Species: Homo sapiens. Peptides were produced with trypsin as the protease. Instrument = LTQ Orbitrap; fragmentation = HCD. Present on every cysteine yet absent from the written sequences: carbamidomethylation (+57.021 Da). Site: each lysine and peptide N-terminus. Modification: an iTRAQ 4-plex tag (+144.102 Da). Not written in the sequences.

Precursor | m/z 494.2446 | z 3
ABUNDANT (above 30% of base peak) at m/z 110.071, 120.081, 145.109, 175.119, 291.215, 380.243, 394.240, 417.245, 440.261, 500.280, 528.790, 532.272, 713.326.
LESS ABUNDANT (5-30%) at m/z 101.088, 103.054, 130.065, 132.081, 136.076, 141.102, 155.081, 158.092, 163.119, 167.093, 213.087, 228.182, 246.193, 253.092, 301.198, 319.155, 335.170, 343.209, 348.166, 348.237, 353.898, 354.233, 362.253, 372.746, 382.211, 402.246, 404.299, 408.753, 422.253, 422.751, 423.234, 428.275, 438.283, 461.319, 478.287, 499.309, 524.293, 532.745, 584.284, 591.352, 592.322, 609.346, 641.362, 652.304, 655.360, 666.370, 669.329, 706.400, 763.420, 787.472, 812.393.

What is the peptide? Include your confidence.
FYEEVHDLER
Chance of being right: 99%
Close rivals: nothing close

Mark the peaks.
- 175.119: y1 +R
- 417.245: y3 +LE
- 532.272: y4 +D
- 669.329: y5 +H
- 335.170: y5^2
- 584.284: b3 +FYE
- 713.326: b4 +E
- 812.393: b5 +V
- 532.745: b7^2 +HD
- 158.092: y1-NH3
- 652.304: y5-NH3
- 110.071: Imm-H
- 120.081: Imm-F
- 136.076: Imm-Y
- 145.109: intact tag